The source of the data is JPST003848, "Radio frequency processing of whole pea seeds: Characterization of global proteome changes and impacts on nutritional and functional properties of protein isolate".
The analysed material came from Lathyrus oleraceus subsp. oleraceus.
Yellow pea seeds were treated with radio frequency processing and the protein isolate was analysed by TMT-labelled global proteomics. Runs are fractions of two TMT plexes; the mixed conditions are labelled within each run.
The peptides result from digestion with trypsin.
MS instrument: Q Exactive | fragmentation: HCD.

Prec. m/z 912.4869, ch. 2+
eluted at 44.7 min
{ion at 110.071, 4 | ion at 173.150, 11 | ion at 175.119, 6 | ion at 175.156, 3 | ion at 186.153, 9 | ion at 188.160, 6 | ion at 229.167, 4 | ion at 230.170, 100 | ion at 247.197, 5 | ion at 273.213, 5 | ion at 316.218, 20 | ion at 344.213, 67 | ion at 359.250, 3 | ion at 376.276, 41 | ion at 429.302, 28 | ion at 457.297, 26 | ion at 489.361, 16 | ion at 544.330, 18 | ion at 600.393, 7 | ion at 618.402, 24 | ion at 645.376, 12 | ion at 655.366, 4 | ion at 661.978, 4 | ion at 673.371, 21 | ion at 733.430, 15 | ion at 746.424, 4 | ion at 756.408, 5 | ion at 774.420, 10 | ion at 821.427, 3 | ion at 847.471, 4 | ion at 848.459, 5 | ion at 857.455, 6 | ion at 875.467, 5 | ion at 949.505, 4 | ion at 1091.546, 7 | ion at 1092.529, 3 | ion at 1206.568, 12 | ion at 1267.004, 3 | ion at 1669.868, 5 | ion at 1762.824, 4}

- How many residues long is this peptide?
  The peptide is 12 residues long.

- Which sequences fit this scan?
  (tmt)-NLSETTTDDELK(tmt) [confident, 99%]

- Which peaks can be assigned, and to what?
  whole tag (230.170) | a(1) (316.218) | b(1) (344.213) | y(1)-17 (359.250) | y(1) (376.276) | a(2) (429.302) | b(2) (457.297) | y(2) (489.361) | b(3) (544.330) | y(3)-18 (600.393) | y(3) (618.402) | a(4) (645.376) | b(4)-18 (655.366) | b(4) (673.371) | y(4) (733.430) | a(5) (746.424) | b(5)-18 (756.408) | b(5) (774.420) | a(6) (847.471) | y(5) (848.459) | b(6)-18 (857.455) | b(6) (875.467) | y(6) (949.505) | b(8) (1091.546) | b(9) (1206.568)

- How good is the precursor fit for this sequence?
  The error is +1.5 ppm, given a calculated m/z of 912.4856.

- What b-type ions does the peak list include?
  b1, b2, b3, b4, b5, b6, b8 and b9.